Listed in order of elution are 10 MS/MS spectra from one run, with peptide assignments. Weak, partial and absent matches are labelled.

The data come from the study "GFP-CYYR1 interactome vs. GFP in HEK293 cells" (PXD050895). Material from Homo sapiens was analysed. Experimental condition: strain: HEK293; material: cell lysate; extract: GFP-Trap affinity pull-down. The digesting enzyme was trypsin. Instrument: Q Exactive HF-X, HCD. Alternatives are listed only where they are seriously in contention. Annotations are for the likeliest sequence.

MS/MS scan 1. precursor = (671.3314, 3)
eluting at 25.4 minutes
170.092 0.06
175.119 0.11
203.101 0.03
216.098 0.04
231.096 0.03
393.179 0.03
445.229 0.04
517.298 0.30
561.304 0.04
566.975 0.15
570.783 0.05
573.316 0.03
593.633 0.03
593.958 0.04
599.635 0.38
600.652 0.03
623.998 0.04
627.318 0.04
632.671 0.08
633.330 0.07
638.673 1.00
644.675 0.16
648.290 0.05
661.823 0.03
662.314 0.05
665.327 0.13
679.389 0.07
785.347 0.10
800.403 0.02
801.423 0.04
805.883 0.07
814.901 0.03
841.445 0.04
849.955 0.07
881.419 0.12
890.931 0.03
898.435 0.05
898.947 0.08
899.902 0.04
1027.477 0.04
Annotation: 175.119 y1 +R, 679.389 y6, 517.298 y9++ +PTR, 814.901 y15++, 898.947 y17++ +PA, 599.635 y17+++, 216.098 b3 +GGT, 849.955 y17-H3PO4++, 881.419 b11-H3PO4, 638.673 prec-H3PO4+++, 665.327 prec-H2O+++
Leading candidate: GGTPAGSARGS(+79.97)PTRPNPPVR
Confidence: leaning, 80%
Not ruled out: GGTPAGS(+79.97)ARGSPTRPNPPVR [doubtful, 5%]
Protein: Dihydropyrimidinase-related protein 3 (DPYSL3, Q14195)

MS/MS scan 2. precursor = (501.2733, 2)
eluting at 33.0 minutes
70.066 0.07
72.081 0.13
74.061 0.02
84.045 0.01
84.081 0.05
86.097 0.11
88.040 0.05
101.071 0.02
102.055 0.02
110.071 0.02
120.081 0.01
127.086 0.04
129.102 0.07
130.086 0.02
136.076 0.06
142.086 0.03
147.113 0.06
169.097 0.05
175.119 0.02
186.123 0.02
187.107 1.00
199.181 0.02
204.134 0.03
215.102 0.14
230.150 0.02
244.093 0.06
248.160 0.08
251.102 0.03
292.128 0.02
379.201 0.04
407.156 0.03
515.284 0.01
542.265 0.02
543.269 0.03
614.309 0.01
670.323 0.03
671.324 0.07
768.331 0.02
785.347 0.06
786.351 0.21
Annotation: 147.113 y1 +K, 204.134 y2 +G, 515.284 y5 +PVD, 129.102 y1-H2O, 130.086 y1-NH3, 186.123 y2-H2O, 187.107 y2-NH3, 127.086 a2, 215.102 internal VD, 70.066 imm. P, 72.081 imm. V, 84.081 imm. K-NH3, 88.040 imm. D, 120.081 imm. F
Leading candidate: PGGKFPVDGK
Confidence: tentative, 40%

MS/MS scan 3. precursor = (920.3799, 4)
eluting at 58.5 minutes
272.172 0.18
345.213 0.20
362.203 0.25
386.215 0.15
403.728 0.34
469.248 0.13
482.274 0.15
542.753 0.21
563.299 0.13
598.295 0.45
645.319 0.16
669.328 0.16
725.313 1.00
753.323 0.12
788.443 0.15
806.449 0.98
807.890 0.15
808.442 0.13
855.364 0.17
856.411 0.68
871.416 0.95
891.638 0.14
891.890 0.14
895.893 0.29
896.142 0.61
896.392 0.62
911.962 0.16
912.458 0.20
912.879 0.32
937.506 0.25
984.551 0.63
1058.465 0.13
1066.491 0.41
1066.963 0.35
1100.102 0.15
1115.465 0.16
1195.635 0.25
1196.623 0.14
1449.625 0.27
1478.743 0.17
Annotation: 345.213 y3 +TPK, 482.274 y4 +H, 806.449 y7 +PQV, 403.728 y7++, 937.506 y8 +M, 469.248 y8++, 753.323 y12++, 1115.465 y18++, 386.215 b3 +TRQ, 598.295 b5 +PD, 669.328 b6 +A, 912.458 b8 +KD, 542.753 b10++ +GD, 1449.625 b13 +SYD, 725.313 b13++, 855.364 b15++ +PY, 912.879 b16++ +D, 788.443 y7-H2O, 1066.491 b10-H2O, 895.893 prec-H3PO4++++, 896.142 prec-H3PO4++++ isotope, 896.392 prec-H3PO4++++ 2nd isotope
Leading candidate: TRQPDAKDGDSYDPYDFSDT(+79.97)EEEMPQVHTPK
Confidence: tentative, 60%
Not ruled out: TRQPDAKDGDSYDPYDFS(+79.97)DTEEEMPQVHTPK [doubtful, 25%]
Protein: DNA replication licensing factor MCM3 (MCM3, P25205)

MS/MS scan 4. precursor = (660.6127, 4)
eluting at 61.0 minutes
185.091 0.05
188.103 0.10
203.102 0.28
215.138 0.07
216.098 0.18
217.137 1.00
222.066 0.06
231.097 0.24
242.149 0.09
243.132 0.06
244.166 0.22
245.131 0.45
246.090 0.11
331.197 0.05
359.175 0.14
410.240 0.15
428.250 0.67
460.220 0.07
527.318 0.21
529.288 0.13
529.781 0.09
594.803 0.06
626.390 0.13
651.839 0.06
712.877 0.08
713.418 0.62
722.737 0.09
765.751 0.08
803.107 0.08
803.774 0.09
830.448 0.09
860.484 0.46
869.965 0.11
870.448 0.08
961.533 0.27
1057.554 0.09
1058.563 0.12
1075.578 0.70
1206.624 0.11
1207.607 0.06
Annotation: no ion series assigned
Leading candidate: unknown

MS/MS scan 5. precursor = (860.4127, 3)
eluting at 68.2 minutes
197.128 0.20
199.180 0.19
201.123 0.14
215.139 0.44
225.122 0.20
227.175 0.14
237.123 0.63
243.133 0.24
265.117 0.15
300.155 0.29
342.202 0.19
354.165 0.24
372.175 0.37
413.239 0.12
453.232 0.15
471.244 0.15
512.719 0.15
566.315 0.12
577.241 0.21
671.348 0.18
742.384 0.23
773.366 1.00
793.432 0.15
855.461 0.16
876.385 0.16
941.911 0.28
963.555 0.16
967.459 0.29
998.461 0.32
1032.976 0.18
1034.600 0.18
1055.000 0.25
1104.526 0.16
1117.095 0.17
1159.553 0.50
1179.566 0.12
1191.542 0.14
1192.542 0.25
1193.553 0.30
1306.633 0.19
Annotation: 671.348 y6, 742.384 y7 +A, 855.461 y8 +I, 941.911 y17++, 998.461 y18++ +L, 1055.000 y19++ +L, 1104.526 y20++ +V, 243.133 b2 +EL, 372.175 b3 +E, 471.244 b4 +V, 225.122 b2-H2O, 354.165 b3-H2O, 453.232 b4-H2O, 566.315 b5-H2O, 215.139 a2, 342.202 internal LEV
Leading candidate: ELEVLLM(+15.99)CNKSYCAE(-18.01)IAHNVSSK
Confidence: doubtful, 20%
Not ruled out: ELEVLLM(+15.99)CNKS(-18.01)YCAEIAHNVSSK [doubtful, 15%]

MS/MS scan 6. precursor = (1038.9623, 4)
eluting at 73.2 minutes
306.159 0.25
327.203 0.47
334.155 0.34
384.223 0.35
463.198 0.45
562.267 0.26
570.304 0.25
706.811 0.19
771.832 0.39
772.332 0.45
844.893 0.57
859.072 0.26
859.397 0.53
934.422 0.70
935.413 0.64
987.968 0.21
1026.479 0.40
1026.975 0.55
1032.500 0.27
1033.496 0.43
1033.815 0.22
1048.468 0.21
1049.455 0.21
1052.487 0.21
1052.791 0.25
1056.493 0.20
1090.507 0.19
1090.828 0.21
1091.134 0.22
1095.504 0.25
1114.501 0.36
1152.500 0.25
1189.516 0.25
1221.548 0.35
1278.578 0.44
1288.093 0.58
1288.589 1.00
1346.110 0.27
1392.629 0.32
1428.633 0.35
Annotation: 306.159 y2 +MR, 935.413 y9, 1049.455 y10 +N, 706.811 y13++ +PEH, 772.332 y14++ +M, 1026.975 y19++, 1095.504 y20++ +H, 1288.589 y24++, 859.397 y24+++, 1346.110 y25++ +D, 1052.487 y29+++, 1152.500 y32+++ +DAN, 327.203 b3 +NVL, 384.223 b4 +G, 570.304 b5 +W, 1090.507 b20-H2O++
Leading candidate: NVLGWQDANSTEFDPTTSHPVVVDMPEHNPGQ(+0.98)MGGTMR
Confidence: tentative, 40%
Not ruled out: NVLGWQDANSTEFDPTTSHPVVVDMPEHN(+0.98)PGQMGGTMR [tentative, 40%]

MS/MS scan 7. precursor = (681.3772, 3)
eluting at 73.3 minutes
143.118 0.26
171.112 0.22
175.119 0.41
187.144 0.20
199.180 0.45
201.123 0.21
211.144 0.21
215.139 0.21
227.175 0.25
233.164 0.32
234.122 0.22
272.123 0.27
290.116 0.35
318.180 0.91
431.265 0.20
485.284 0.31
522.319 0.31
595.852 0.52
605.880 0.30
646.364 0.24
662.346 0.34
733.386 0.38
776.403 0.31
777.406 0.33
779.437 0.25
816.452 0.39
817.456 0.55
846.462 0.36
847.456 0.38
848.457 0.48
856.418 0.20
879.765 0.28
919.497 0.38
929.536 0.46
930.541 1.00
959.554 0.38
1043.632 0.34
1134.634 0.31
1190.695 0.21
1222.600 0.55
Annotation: no ion series assigned
Leading candidate: unknown

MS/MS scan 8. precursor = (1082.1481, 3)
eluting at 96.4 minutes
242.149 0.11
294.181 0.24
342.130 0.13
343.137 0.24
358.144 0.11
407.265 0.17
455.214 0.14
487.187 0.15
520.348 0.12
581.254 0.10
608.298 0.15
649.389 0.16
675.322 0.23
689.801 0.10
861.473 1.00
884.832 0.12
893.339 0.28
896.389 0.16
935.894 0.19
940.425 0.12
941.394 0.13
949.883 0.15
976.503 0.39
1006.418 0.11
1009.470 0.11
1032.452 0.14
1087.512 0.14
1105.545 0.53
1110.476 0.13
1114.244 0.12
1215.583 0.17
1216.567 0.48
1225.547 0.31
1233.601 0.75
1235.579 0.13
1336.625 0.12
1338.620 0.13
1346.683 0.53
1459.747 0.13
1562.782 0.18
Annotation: 294.181 y2 +FK, 407.265 y3 +L, 520.348 y4 +L, 649.389 y5 +E, 861.473 y7 +PD, 976.503 y8 +D, 1105.545 y9 +E, 1233.601 y10 +Q, 1346.683 y11 +I, 1459.747 y12 +I, 1562.782 y13 +C, 893.339 b15++, 949.883 b16++ +I, 1006.418 b17++ +I, 1087.512 y9-H2O, 1215.583 y10-H2O, 1216.567 y10-NH3, 608.298 y10-H2O++, 884.832 b15-NH3++, 242.149 internal IQ, 342.130 internal EDP, 455.214 internal PDEL
Leading candidate: SCWPPNHQT(-18.01)PM(+15.99)EEFCIIQEDPDELLFK
Confidence: doubtful, 10%
Not ruled out: SCWPPNHQTPM(+15.99)E(-18.01)EFCIIQEDPDELLFK [doubtful, 10%]; SCWPPNHQTPM(+15.99)EE(-18.01)FCIIQEDPDELLFK [doubtful, 10%]; S(-18.01)CWPPNHQTPM(+15.99)EEFCIIQEDPDELLFK [doubtful, 5%]

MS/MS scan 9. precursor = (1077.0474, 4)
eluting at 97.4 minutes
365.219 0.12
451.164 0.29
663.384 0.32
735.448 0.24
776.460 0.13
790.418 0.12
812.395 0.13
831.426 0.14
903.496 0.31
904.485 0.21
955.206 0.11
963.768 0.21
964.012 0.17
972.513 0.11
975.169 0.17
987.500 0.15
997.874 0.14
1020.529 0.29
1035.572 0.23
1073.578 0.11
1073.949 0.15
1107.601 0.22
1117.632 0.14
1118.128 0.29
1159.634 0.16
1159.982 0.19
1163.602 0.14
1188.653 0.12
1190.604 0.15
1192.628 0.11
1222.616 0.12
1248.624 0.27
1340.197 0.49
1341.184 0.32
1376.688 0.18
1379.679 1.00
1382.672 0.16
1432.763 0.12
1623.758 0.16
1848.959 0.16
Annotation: 365.219 y3 +AFK, 663.384 y6 +GQL, 776.460 y7 +I, 1020.529 y9 +DE, 1248.624 y11 +DL, 1376.688 y12 +Q, 1848.959 y16, 1340.197 y23++, 975.169 y25+++ +PM(+15.99), 790.418 b6, 903.496 b7 +I, 1163.602 b9 +PY, 1379.679 b11 +SE, 1623.758 b13 +PM(+15.99), 812.395 b13++
Leading candidate: LYEEVRIPYSEPM(+15.99)PLSFEEKPVYIQDLDEIGQLAFK selected as M+3
Confidence: fairly confident, 90%
Mods: oxidation on M13; Monoisotopic mass: 4301.1494 Da; Protein: Activating signal cointegrator 1 complex subunit 3 (ASCC3, Q8N3C0); Order taken from the database: L1-R6, P8-Y9, S10-E11, P12-M13, P14-K20, P21-I24, D26-L27, D28-E29, G31-L33, A34-K36

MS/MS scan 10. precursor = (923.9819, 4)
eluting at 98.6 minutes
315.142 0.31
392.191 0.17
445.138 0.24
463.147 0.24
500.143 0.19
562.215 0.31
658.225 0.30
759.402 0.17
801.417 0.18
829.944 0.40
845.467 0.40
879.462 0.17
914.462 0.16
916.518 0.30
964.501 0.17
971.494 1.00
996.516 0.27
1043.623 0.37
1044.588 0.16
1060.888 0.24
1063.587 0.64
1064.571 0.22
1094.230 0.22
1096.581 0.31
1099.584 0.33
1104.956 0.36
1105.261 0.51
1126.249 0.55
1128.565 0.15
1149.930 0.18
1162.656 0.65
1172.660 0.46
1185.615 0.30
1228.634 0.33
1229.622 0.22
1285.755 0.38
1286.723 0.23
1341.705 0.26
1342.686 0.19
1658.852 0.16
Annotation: 759.402 y6, 971.494 y8 +PD, 1099.584 y9 +K, 1228.634 y10 +E, 1341.705 y11 +L, 1658.852 y14 +GFL, 829.944 y14++, 879.462 y15++ +V, 996.516 y17++ +M(+15.99)S, 1096.581 y19++ +SL, 1060.888 y27+++, 1126.249 y29+++ +PV, 1149.930 y30+++ +A, 315.142 b3 +GWA, 1064.571 y19-CH4SO++
Leading candidate: GWAPVFLDREQSISLM(+15.99)SVGFLLEKPDEAVVWR selected as M+2
Confidence: fairly confident, 90%
Mods: oxidation on M16; Monoisotopic mass: 3689.8916 Da; Protein: Cytosolic Fe-S cluster assembly factor NUBP2 (NUBP2, Q9Y5Y2); Order taken from the database: G1-W2, P4-V5, F6-I13, S14-L15, M16-S17, G19-L21, P25-D26, E27-R32